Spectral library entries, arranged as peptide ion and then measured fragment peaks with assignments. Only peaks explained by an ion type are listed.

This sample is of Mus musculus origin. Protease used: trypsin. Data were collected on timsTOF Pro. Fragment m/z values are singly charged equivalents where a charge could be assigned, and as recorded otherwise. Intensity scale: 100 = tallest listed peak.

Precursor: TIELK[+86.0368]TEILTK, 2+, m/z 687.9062
<pre>
Mz = 215.135 | y = 6 | id = b2
Mz = 344.184 | y = 6 | id = b3
Mz = 439.258 | y = 8 | id = b4-H2O
Mz = 450.772 | y = 5 | id = y7-H2O++
Mz = 457.266 | y = 4 | id = b4
Mz = 474.330 | y = 6 | id = y4
Mz = 558.314 | y = 4 | id = internal-ELK[+86.0368]T
Mz = 603.374 | y = 8 | id = y5
Mz = 643.402 | y = 6 | id = a5
Mz = 653.385 | y = 7 | id = b5-H2O
Mz = 671.401 | y = 30 | id = b5
Mz = 678.905 | y = 6 | id = precursor-H2O++
Mz = 772.451 | y = 3 | id = b6
Mz = 884.472 | y = 5 | id = b7-NH3
Mz = 901.485 | y = 5 | id = b7
Mz = 918.549 | y = 53 | id = y7
Mz = 1014.566 | y = 5 | id = b8
Mz = 1031.634 | y = 61 | id = y8
Mz = 1127.660 | y = 6 | id = b9
Mz = 1142.667 | y = 29 | id = y9-H2O
Mz = 1160.678 | y = 100 | id = y9
Mz = 1228.704 | y = 5 | id = b10
</pre>
Certainty: 90%

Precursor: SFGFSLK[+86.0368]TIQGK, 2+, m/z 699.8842
<pre>
Mz = 235.107 | y = 3 | id = b2
Mz = 292.131 | y = 4 | id = b3
Mz = 315.164 | y = 1 | id = y3-NH3
Mz = 332.198 | y = 2 | id = y3
Mz = 411.203 | y = 11 | id = a4
Mz = 439.196 | y = 3 | id = b4
Mz = 472.283 | y = 1 | id = y8-NH3++
Mz = 508.211 | y = 2 | id = b5-H2O
Mz = 546.319 | y = 9 | id = y5
Mz = 582.840 | y = 3 | id = y10++
Mz = 618.310 | y = 2 | id = b11-NH3++
Mz = 639.311 | y = 2 | id = b6
Mz = 690.878 | y = 5 | id = precursor-H2O++
Mz = 691.363 | y = 10 | id = precursor-NH3++
Mz = 743.436 | y = 2 | id = y6-NH3
Mz = 760.456 | y = 22 | id = y6
Mz = 853.438 | y = 3 | id = b7
Mz = 855.523 | y = 2 | id = y7-H2O
Mz = 873.540 | y = 3 | id = y7
Mz = 936.477 | y = 2 | id = b8-H2O
Mz = 960.572 | y = 34 | id = y8
Mz = 1049.563 | y = 5 | id = b9-H2O
Mz = 1107.632 | y = 4 | id = y9
Mz = 1164.663 | y = 6 | id = y10
Mz = 1398.754 | y = 100 | id = precursor
</pre>
Certainty: 90%

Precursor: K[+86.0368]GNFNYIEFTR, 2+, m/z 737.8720
<pre>
Mz = 423.237 | y = 4 | id = y3
Mz = 505.277 | y = 1 | id = a4
Mz = 533.275 | y = 4 | id = b4
Mz = 552.277 | y = 4 | id = y4
Mz = 630.292 | y = 2 | id = b5-NH3
Mz = 665.362 | y = 5 | id = y5
Mz = 810.378 | y = 1 | id = b6
Mz = 828.431 | y = 4 | id = y6
Mz = 923.465 | y = 1 | id = b7
Mz = 942.471 | y = 6 | id = y7
Mz = 1260.600 | y = 1 | id = y10
Mz = 1474.736 | y = 100 | id = precursor
</pre>
Certainty: 90%

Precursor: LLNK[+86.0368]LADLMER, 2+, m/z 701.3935
<pre>
Mz = 304.160 | y = 2 | id = y2
Mz = 341.220 | y = 3 | id = b3
Mz = 399.262 | y = 4 | id = internal-K[+86.0368]LA
Mz = 435.206 | y = 2 | id = y3
Mz = 442.267 | y = 4 | id = internal-LNK[+86.0368]
Mz = 513.303 | y = 2 | id = internal-NK[+86.0368]LA
Mz = 527.352 | y = 2 | id = a4
Mz = 531.285 | y = 1 | id = y8++
Mz = 548.285 | y = 7 | id = y4
Mz = 555.348 | y = 13 | id = b4
Mz = 651.404 | y = 3 | id = b5-NH3
Mz = 663.311 | y = 15 | id = y5
Mz = 668.432 | y = 6 | id = b5
Mz = 734.350 | y = 35 | id = y6
Mz = 847.435 | y = 31 | id = y7
Mz = 854.505 | y = 2 | id = b7
Mz = 967.582 | y = 4 | id = b8
Mz = 1061.564 | y = 7 | id = y8
Mz = 1175.609 | y = 28 | id = y9
Mz = 1288.689 | y = 2 | id = y10
Mz = 1401.778 | y = 100 | id = precursor
</pre>
Certainty: 90%

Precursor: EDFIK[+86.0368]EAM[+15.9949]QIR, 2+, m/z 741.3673
<pre>
Mz = 288.207 | y = 6 | id = y2
Mz = 392.146 | y = 14 | id = b3
Mz = 416.263 | y = 10 | id = y3
Mz = 460.227 | y = 6 | id = b7++
Mz = 487.216 | y = 5 | id = b4-H2O
Mz = 489.254 | y = 9 | id = y7++
Mz = 505.228 | y = 16 | id = b4
Mz = 563.297 | y = 12 | id = y4
Mz = 634.330 | y = 27 | id = y5
Mz = 701.350 | y = 35 | id = b5-H2O
Mz = 719.368 | y = 22 | id = b5
Mz = 763.375 | y = 100 | id = y6
Mz = 830.393 | y = 8 | id = b6-H2O
Mz = 913.518 | y = 6 | id = y7-CH4SO
Mz = 959.488 | y = 7 | id = y7-H2O
Mz = 977.506 | y = 77 | id = y7
Mz = 1090.588 | y = 38 | id = y8
Mz = 1237.669 | y = 22 | id = y9
Mz = 1307.644 | y = 5 | id = b10
</pre>
Certainty: 90%

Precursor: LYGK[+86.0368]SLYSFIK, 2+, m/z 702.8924
<pre>
Mz = 249.158 | y = 12 | id = a2
Mz = 494.299 | y = 9 | id = y4
Mz = 657.360 | y = 16 | id = y5
Mz = 748.424 | y = 9 | id = b6
Mz = 770.437 | y = 12 | id = y6
Mz = 857.477 | y = 91 | id = y7
Mz = 1071.615 | y = 14 | id = y8
Mz = 1110.615 | y = 14 | id = y9-H2O
Mz = 1128.632 | y = 100 | id = y9
Mz = 1291.697 | y = 61 | id = y10
</pre>
Certainty: 90%